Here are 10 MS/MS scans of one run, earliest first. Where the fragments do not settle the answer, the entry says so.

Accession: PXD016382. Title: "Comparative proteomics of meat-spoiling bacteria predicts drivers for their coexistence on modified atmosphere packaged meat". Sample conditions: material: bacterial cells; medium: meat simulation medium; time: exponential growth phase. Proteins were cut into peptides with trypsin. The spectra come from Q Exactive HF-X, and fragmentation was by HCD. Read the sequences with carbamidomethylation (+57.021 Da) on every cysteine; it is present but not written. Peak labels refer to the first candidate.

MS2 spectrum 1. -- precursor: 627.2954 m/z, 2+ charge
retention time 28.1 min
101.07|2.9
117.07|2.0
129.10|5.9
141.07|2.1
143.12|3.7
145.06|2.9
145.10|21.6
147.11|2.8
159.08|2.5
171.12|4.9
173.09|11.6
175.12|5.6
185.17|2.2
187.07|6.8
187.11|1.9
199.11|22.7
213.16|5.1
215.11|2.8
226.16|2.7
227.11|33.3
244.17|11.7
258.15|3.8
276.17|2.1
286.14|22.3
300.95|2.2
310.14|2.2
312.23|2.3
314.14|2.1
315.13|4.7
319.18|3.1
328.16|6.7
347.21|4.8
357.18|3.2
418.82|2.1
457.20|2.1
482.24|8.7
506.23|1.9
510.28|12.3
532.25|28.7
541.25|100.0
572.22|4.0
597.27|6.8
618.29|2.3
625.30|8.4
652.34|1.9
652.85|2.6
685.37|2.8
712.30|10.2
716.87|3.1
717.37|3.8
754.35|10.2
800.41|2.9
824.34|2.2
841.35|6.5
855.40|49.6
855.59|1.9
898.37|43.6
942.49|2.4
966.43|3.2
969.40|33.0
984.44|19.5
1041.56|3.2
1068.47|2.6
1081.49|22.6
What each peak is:
a_2 145.10
b_2 173.09
y_1 175.12
PE-CO internal 199.11
PE internal 227.11
y_2 276.17
PET-H2O internal 310.14
PET internal 328.16
y_3 347.21
PETE internal 457.20
y_4 510.28
y_9-H2O++ 532.25
y_9++ 541.25
PETED internal 572.22
parent-H2O++ 618.29
y_5 625.30
y_6 754.35
y_7 855.40
y_8-H2O 966.43
y_8 984.44
y_9 1081.49
Top candidate: TAPETEDYATR [very strong, 99%]
Theoretical neutral mass: 1252.5572 Da
Cleavages seen: 9 of 10
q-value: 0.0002
Probable second peptide in the scan: ADVAGEDDYSGR, 2+, precursor 627.78. Ions: b_2 187.07, b_3 286.14, y_3 319.18, b_4 357.18, y_4 482.24, y_5 597.27, y_6 712.30, y_7 841.35, y_8 898.37, y_9 969.40, y_10 1068.47

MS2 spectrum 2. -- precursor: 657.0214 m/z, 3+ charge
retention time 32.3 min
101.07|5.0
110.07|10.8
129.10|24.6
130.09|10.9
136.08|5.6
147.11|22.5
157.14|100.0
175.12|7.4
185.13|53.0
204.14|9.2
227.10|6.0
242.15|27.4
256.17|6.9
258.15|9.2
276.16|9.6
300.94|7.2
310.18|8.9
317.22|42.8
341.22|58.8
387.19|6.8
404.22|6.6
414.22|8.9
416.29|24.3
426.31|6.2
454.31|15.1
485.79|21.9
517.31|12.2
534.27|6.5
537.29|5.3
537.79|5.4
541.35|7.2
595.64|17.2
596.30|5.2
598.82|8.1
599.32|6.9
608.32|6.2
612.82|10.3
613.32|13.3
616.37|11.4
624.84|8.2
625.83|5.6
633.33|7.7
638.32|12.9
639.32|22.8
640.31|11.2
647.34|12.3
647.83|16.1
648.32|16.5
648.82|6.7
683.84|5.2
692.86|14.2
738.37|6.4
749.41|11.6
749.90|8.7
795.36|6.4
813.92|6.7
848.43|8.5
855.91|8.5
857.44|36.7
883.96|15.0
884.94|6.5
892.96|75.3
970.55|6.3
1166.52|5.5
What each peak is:
imm Q 101.07
imm H 110.07
y_1-H2O 129.10
y_1-NH3 130.09
imm Y 136.08
y_1 147.11
a_2 157.14
b_2 185.13
QL internal 242.15
b_3 256.17
KE internal 258.15
y_2 310.18
y_4 534.27
y_15+++ 595.64
y_11++ 692.86
y_12++ 749.41
y_13++ 813.92
y_14-H2O++ 848.43
y_14++ 857.44
y_15-H2O++ 883.96
y_15++ 892.96
Top candidate: ALASELHTNKEQLSHYK [very strong, 99%]
Theoretical neutral mass: 1968.0065 Da
Cleavages seen: 8 of 16
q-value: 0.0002

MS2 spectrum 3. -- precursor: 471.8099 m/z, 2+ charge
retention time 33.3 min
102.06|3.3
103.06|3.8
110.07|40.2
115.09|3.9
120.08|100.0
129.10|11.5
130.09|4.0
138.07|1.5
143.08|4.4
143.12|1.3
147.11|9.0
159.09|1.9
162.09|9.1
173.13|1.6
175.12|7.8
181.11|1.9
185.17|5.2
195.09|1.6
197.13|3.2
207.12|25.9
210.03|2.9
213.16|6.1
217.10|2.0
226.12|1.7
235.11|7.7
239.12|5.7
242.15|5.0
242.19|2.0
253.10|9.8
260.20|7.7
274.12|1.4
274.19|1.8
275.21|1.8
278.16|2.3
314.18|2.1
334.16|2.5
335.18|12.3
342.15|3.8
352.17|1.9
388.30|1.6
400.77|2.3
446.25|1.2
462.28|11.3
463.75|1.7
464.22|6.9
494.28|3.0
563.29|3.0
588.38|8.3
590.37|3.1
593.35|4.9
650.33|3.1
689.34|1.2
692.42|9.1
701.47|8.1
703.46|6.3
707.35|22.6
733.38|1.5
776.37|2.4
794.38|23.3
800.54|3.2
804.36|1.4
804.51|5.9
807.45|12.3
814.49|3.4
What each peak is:
imm E 102.06
a_2 115.09
y_1-H2O 129.10
y_1-NH3 130.09
b_2 143.08
y_1 147.11
b_3 242.15
y_2 275.21
y_3 388.30
y_7++ 400.77
y_5 588.38
y_6 701.47
y_7 800.54
Top candidate: AAVIAELKK [strong, 90%]
Theoretical neutral mass: 941.5910 Da
Cleavages seen: 6 of 8
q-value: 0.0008
Probable second peptide in the scan: FSGSVEGMK, 2+, precursor 471.23. Ions: b_2 235.11, y_2 278.16, y_3 335.18, y_4 464.22, y_5 563.29, y_6 650.33, y_7 707.35, y_8 794.38

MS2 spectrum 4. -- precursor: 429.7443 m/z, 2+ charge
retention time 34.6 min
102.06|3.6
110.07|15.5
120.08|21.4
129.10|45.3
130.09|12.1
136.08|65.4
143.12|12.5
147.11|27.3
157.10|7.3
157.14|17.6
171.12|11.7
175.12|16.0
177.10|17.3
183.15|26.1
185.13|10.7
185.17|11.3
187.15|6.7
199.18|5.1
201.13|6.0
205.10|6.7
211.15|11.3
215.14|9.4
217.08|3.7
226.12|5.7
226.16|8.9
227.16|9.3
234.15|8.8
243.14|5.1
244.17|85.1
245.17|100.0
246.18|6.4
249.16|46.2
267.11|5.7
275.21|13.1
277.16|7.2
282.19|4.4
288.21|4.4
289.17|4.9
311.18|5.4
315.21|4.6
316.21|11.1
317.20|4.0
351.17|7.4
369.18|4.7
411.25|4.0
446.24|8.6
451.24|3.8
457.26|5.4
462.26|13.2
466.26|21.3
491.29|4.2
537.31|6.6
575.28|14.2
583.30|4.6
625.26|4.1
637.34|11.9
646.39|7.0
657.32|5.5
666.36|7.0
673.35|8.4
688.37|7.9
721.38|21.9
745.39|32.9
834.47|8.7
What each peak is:
imm E 102.06
a_2 143.12
b_2 171.12
y_1 175.12
y_3 317.20
y_4 446.24
y_5 575.28
b_7-H2O 666.36
y_6 688.37
y_7 745.39
Top candidate: IGLEEAAR [strong, 90%]
Theoretical neutral mass: 857.4607 Da
Cleavages seen: 6 of 7
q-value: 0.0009

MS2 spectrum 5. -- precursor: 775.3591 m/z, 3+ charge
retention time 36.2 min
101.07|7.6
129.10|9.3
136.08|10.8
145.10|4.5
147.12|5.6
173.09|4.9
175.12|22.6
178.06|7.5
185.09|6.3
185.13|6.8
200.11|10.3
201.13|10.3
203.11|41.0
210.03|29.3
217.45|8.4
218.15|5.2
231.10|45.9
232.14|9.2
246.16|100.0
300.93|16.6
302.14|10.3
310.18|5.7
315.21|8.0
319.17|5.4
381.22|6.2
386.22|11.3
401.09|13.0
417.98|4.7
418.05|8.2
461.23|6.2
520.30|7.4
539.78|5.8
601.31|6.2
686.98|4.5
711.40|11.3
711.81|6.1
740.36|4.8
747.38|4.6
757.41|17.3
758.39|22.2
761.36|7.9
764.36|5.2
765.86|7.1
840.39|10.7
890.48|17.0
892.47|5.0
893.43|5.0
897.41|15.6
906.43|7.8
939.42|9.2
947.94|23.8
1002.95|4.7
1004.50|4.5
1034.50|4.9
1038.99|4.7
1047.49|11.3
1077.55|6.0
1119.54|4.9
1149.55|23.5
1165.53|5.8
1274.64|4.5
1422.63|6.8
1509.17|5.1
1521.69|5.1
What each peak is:
imm Q 101.07
y_1-H2O 129.10
imm Y 136.08
y_1 147.12
a_2 203.11
b_2 231.10
b_3 302.14
y_2 310.18
y_3 381.22
y_11++ 711.81
y_12++ 761.36
y_14++ 840.39
y_15++ 897.41
y_7 906.43
y_16-NH3++ 939.42
y_16++ 947.94
y_17-H2O++ 1002.95
y_8 1034.50
y_18-NH3++ 1038.99
y_18++ 1047.49
y_9 1165.53
y_11 1422.63
y_12 1521.69
Top candidate: TEAQTNGTVEQMQMHEQAYK [very strong, 99%]
Theoretical neutral mass: 2323.0209 Da
Cleavages seen: 13 of 19
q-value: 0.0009

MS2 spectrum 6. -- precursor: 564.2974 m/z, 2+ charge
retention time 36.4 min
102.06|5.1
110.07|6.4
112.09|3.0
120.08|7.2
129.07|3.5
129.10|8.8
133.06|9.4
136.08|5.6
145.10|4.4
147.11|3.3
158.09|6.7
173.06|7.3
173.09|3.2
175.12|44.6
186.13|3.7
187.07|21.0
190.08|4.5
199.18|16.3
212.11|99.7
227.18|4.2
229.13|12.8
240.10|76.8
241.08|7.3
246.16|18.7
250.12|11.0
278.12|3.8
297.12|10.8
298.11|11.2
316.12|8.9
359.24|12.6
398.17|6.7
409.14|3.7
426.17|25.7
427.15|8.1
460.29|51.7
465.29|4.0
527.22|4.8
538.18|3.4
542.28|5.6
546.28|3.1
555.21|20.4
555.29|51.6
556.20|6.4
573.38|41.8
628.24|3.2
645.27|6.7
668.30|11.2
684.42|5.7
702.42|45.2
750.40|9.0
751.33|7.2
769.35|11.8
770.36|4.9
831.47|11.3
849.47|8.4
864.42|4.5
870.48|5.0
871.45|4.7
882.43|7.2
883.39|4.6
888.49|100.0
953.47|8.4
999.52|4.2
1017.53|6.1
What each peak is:
imm E 102.06
imm R-NH3 112.09
y_1-NH3 158.09
y_1 175.12
y_2-NH3 229.13
y_2 246.16
y_3 359.24
parent-H2O++ 555.29
b_7 769.35
b_8-H2O 864.42
b_8 882.43
b_9 953.47
y_9-NH3 999.52
Top candidate: [-17.0265]-QTELNEALAR [strong, 85%]
Theoretical neutral mass: 1126.5619 Da
Cleavages seen: 3 of 9
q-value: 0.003

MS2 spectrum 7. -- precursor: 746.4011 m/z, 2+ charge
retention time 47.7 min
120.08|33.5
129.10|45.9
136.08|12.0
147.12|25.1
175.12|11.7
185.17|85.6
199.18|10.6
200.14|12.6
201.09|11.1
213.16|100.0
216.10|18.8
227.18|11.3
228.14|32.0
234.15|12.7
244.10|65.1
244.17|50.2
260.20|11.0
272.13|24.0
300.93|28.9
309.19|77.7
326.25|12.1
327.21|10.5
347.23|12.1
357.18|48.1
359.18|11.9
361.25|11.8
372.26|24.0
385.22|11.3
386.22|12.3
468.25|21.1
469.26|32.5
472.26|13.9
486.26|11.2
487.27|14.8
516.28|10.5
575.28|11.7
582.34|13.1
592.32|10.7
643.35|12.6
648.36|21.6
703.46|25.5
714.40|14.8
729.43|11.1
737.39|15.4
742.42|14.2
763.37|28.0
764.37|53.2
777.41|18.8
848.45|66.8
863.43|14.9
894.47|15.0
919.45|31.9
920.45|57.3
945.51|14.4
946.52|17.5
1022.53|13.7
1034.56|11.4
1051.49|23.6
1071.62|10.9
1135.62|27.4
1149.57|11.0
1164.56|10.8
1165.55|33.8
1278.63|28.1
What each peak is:
y_1-H2O 129.10
y_1 147.12
a_2 216.10
b_2 244.10
y_2 244.17
b_3 357.18
y_3 372.26
parent-CH4SO++ 714.40
parent-H2O++ 737.39
y_7 894.47
y_8 1022.53
y_9-CH4SO 1071.62
y_9 1135.62
Top candidate: NEILQM[+15.9949]MMIKPK [weak, 60%] / NEILQMM[+15.9949]MIKPK [very weak, 25%] / NEILQMMM[+15.9949]IKPK [very weak, 15%]
Localization is not certain.

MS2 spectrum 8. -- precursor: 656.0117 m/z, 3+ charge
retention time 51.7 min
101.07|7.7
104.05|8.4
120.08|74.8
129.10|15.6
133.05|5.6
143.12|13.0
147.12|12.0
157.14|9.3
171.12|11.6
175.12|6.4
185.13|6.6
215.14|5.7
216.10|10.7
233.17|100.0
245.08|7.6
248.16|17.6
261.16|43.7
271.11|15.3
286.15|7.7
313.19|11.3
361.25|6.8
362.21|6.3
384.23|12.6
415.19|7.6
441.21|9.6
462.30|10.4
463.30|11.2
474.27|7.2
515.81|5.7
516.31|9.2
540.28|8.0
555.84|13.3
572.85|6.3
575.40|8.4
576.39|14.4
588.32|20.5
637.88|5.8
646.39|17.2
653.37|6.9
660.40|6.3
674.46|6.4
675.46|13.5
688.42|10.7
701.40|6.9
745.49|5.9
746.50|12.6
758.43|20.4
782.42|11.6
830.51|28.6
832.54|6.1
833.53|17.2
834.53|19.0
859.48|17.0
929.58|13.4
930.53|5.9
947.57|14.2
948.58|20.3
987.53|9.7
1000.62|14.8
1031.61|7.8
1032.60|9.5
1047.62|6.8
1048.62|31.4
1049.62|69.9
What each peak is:
imm M 104.05
imm F 120.08
imm C(cam) 133.05
y_1 175.12
y_4 474.27
y_5 588.32
b_6 688.42
y_6 701.40
y_7 758.43
y_8 859.48
y_10 987.53
Top candidate: FKADLIMCGATGLNAVER [strong, 90%]
Theoretical neutral mass: 1964.9812 Da
Cleavages seen: 8 of 17
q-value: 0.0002
Probable second peptide in the scan: ALQAVGLEVTAIK, 2+, precursor 656.91. Ions: y_1 147.12, b_2 185.13, b_3 313.19, b_4 384.23, y_6 660.40, y_8 830.51, y_9 929.58, y_10 1000.62

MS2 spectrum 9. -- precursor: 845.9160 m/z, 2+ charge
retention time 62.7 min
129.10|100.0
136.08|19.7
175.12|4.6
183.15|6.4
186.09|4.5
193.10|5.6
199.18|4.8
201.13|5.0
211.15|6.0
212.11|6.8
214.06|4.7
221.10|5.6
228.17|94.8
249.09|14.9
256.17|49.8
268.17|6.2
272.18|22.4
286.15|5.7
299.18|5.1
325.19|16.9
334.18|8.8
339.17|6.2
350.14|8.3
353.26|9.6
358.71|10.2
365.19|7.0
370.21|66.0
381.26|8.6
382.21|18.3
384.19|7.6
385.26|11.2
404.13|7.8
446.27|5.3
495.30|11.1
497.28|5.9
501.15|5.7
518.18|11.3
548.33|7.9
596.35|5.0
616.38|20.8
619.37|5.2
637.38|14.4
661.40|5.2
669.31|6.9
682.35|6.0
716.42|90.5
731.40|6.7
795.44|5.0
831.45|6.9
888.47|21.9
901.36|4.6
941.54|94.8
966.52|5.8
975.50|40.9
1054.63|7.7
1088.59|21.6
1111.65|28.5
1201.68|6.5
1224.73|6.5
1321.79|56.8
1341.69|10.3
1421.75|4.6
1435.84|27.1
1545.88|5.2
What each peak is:
y_1-H2O 129.10
a_2 221.10
b_2 249.09
b_3-CH4SO 286.15
b_3 350.14
y_5 669.31
y_8 966.52
y_11 1341.69
Top candidate: TM[+15.9949]TPFMALIFCNTK [strong, 90%]
Theoretical neutral mass: 1689.7929 Da
Cleavages seen: 4 of 13
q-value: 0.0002

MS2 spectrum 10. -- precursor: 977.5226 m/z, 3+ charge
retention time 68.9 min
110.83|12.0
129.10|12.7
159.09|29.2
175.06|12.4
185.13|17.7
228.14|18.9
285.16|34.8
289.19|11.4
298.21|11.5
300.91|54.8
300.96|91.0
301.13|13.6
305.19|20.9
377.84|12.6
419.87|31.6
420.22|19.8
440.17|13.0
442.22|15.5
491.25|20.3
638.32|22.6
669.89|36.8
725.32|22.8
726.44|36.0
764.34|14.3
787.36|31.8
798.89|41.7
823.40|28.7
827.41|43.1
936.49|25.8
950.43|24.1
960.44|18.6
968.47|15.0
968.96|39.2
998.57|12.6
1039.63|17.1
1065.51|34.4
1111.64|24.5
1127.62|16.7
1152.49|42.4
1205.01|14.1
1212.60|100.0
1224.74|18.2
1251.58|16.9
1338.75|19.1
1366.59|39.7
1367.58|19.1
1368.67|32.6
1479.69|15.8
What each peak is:
y_1-H2O 129.10
b_2 185.13
y_3 289.19
b_3 298.21
b_13++ 669.89
b_14++ 726.44
y_7 787.36
y_8 950.43
b_10 998.57
b_11 1111.64
y_10 1152.49
b_12 1224.74
y_11 1251.58
b_13 1338.75
y_12 1366.59
y_13 1479.69
Top candidate: LALTGAIKDDILNLIDVSDYGYDYAAK [strong, 90%]
Theoretical neutral mass: 2929.4961 Da
Cleavages seen: 13 of 26
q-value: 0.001